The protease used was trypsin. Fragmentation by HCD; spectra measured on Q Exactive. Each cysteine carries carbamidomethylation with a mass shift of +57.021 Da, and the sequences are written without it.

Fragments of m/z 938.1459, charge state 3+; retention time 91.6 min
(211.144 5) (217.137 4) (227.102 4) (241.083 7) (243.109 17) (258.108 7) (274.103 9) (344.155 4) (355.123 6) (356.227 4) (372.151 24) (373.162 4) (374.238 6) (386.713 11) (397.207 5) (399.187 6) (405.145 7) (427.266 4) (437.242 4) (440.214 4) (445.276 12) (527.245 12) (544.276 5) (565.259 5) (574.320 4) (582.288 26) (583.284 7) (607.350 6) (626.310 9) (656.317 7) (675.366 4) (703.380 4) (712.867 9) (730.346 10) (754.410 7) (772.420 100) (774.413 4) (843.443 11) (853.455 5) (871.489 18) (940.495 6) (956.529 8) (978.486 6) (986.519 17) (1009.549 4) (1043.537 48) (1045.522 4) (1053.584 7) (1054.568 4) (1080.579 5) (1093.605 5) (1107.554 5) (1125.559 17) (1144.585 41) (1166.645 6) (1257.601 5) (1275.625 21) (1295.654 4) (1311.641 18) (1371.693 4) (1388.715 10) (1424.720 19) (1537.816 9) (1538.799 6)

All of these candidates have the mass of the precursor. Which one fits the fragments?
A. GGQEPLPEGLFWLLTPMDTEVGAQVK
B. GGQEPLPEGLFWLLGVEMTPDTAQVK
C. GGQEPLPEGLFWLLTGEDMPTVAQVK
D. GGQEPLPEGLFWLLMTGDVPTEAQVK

Pick D, GGQEPLPEGLFWLLMTGDVPTEAQVK.

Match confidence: 0.99
Marked peaks:
211.144	int. PL
227.102	int. EP
243.109	b3
258.108	int. QE
274.103	int. TGD
344.155	a4
355.123	b4-NH3
356.227	y3-H2O
372.151	b4
374.238	y3
386.713	y7 2+
397.207	int. LPEG
399.187	int. PTEA
405.145	int. MTGD
427.266	y4-H2O
437.242	int. EPLP
445.276	y4
527.245	int. PTEAQ
544.276	int. PEGLF
565.259	b6-NH3
574.320	y5
582.288	b6
626.310	int. PTEAQV
675.366	y6
754.410	y7-H2O
772.420	y7
871.489	y8
978.486	b10
986.519	y9
1043.537	y10
1107.554	b11-H2O
1125.559	b11
1144.585	y11
1275.625	y12
1311.641	b12
1371.693	y13-NH3
1388.715	y13
1424.720	b13
1537.816	b14